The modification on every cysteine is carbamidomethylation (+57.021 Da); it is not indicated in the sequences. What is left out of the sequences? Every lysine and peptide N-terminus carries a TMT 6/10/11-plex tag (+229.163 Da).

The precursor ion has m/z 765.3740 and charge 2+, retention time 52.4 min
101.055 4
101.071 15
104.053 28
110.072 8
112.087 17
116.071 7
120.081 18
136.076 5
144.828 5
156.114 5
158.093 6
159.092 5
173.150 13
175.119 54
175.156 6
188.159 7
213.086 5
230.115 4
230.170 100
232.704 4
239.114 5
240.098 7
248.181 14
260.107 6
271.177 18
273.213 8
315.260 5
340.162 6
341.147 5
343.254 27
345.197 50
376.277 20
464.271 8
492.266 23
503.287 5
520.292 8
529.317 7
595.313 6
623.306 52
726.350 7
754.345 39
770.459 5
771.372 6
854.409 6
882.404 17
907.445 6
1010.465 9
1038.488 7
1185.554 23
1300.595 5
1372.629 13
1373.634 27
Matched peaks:
  101.071 Q immonium
  104.053 M immonium
  112.087 R-NH3 immonium
  120.081 F immonium
  158.093 y1-NH3
  175.119 y1
  230.115 int. QT
  230.170 whole tag
  260.107 int. MQ
  271.177 y2-NH3
  345.197 b1
  464.271 a2
  492.266 b2
  520.292 y4
  595.313 a3
  623.306 b3
  726.350 a4
  754.345 b4
  854.409 a5
  882.404 b5
  907.445 y7
  1010.465 b6
  1038.488 y8
  1185.554 y9
Candidate: DFMMQQTMLR, probability 99%
Calculated mass: 1528.7403 Da
Precursor error: -4.5 ppm
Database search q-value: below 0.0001
Protein: Lactoylglutathione lyase (glo1, Q6P696)
Residues: 24-33
Species: Danio rerio
Order not shown by the fragments: T7-L9

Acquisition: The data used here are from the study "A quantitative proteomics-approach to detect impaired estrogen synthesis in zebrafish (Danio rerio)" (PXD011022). Taxonomy: Danio rerio. Zebrafish were exposed for 21 days to the aromatase inhibitor fadrozole at 0, 0.1, 1 and 10 µg/L in a fish short-term reproduction assay to link aromatase inhibition with reproductive effects. Liver and gonad proteomes of each sex were quantified by TMT-6plex, with the dose groups and replicates pooled into one multiplexed run per tissue. Sample details: material: testis; time: 21 days exposure. Enzymatic digestion was performed using trypsin. Instrument: Q Exactive.